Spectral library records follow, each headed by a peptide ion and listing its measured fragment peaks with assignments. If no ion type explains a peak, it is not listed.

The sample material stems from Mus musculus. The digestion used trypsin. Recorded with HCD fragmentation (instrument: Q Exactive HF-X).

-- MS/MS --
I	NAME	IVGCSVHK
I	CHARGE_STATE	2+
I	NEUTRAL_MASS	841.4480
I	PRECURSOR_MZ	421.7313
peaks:
72.081 = 185 [Imm-V]
84.081 = 142 [Imm-K-17]
86.097 = 1000 [Imm-L/I]
110.072 = 235 [Imm-H]
129.102 = 435 [y1-18]
185.165 = 744 [a2]
213.160 = 142 [b2]
266.161 = 94 [y2-18]
284.172 = 226 [y2]
365.189 = 20 [y7(2+)]
573.282 = 17 [y5]
612.294 = 47 [y6-18]
630.302 = 388 [y6]
729.371 = 121 [y7]
Conf.: confident